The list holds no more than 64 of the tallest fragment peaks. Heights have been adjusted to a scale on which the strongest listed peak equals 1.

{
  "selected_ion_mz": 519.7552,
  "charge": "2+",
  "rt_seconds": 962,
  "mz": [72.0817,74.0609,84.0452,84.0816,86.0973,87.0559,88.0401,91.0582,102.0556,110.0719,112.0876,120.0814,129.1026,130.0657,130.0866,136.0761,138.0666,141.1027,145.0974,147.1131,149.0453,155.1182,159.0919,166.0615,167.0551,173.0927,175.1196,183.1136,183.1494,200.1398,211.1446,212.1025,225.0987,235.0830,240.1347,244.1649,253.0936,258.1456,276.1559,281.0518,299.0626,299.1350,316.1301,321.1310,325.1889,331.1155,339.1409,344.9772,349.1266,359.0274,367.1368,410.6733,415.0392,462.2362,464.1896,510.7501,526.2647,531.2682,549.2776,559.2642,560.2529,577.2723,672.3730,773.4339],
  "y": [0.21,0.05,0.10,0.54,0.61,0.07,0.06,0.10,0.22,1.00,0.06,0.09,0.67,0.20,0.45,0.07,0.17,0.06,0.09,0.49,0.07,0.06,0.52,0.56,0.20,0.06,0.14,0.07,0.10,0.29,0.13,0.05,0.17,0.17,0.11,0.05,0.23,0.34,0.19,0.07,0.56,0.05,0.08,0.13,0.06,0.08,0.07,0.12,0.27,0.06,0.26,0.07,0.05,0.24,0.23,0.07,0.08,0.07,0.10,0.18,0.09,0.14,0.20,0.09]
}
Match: [Formyl]-HSNPLWEK
Certainty: 0.85
Next best: none in contention
Modified residues: formylation on the N-terminus; Bond coverage: 7 of 7; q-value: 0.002; Neutral mass: 1037.496 Da; Residues the ladder does not order: none
Peaks accounted for: 84.0452 Imm-E-H2O; 84.0816 Imm-K-NH3; 86.0973 Imm-L/I; 87.0559 Imm-N; 102.0556 Imm-E; 110.0719 Imm-H; 129.1026 y1-H2O; 130.0866 y1-NH3; 138.0666 a1; 147.1131 y1; 159.0919 Imm-W; 166.0615 b1; 183.1494 internal PL-CO; 211.1446 internal PL; 212.1025 internal NP; 225.0987 a2; 235.0830 b2-H2O; 253.0936 b2; 258.1456 y2-H2O; 276.1559 y2; 299.1350 internal SNP; 316.1301 internal WE; 325.1889 internal NPL; 339.1409 a3; 349.1266 b3-H2O; 367.1368 b3; 462.2362 y3; 464.1896 b4; 510.7501 parent-H2O++; 526.2647 internal PLWE; 549.2776 a5; 559.2642 b5-H2O; 560.2529 b5-NH3; 577.2723 b5; 672.3730 y5

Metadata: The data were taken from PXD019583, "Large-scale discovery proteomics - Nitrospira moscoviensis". The sample material stems from Nitrospira moscoviensis. The sample: strain: M-1; genome: NZ_CP011801.1; material: cells; medium: NOB mineral salts medium with nitrite; setting: membrane bioreactor, steady state; extract: membrane protein fraction (DDM solubilised). The digesting enzyme was trypsin. The mass spectrometer used for acquisition was Q Exactive.